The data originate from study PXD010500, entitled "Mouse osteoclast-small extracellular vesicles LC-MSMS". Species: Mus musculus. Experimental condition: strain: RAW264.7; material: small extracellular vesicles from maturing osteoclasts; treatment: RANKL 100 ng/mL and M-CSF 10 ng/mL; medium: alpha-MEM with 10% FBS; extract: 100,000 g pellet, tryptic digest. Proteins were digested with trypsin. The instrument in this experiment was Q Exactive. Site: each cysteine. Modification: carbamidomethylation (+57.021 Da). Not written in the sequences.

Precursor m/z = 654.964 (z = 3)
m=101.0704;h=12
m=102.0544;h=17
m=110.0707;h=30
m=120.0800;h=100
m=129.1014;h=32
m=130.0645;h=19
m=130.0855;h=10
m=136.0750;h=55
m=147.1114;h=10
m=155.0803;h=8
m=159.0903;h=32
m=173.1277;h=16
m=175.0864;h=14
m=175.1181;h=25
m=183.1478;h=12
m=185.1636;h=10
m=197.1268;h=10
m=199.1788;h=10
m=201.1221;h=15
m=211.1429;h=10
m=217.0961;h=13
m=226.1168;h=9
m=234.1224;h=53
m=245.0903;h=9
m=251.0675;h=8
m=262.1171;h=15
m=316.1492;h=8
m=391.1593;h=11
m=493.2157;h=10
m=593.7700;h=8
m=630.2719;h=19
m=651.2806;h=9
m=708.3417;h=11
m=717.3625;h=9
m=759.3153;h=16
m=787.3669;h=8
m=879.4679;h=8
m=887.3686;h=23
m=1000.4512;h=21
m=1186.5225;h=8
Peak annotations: [(175.1181, "y1"), (493.2157, "y4"), (630.2719, "y5"), (759.3153, "y6"), (887.3686, "y7"), (1000.4512, "y8"), (1186.5225, "y9"), (593.7700, "y9(2+)"), (651.2806, "y10(2+)"), (262.1171, "b2"), (391.1593, "b3"), (245.0903, "b2-17"), (234.1224, "a2"), (173.1277, "SL-28 internal"), (201.1221, "SL internal"), (316.1492, "SLD internal"), (101.0704, "Q immonium"), (102.0544, "E immonium"), (110.0707, "H immonium"), (120.0800, "F immonium"), (159.0903, "W immonium")]
Assignment: NFEASLDWLQEHACSR
Assignment confidence: 99%
Modified residues: only the fixed ones; Elemental formula: C84H123N25O28S; Monoisotopic mass: 1961.8690 Da; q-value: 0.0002; Organism: Mus musculus; Measured neutral mass: 1961.870 Da; Order taken from the database: N1-F2, A4-L6, A13-S15